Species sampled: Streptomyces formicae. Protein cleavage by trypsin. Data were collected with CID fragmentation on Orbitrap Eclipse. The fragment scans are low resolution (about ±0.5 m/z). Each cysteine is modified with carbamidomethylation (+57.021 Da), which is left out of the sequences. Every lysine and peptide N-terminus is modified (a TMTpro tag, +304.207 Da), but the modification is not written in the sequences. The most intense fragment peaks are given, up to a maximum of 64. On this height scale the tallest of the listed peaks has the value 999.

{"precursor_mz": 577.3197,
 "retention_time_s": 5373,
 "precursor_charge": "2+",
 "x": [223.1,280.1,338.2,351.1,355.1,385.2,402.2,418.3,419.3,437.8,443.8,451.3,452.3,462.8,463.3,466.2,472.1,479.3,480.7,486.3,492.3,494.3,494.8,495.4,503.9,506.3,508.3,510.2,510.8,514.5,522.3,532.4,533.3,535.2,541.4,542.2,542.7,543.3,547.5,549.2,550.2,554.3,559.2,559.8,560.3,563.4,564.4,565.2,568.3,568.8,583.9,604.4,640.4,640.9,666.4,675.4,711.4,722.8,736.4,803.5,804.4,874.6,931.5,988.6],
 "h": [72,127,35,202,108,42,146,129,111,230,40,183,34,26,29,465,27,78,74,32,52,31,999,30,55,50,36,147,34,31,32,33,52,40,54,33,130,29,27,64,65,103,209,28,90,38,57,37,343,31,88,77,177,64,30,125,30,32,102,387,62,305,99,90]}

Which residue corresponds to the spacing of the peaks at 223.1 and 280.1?
The observed gap, 57.0, agrees with the residue mass of glycine (G), 57.0.

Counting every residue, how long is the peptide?
8 residues in total.

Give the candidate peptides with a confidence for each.
IWAQAGGF
Match confidence: high, 99%

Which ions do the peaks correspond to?
223.1  y2
280.1  y3
351.1  y4
479.3  y5
550.2  y6
736.4  y7
418.3  b1
604.4  b2
675.4  b3
803.5  b4
874.6  b5
931.5  b6
988.6  b7
568.3  parent-H2O 2+
804.4  b4 isotope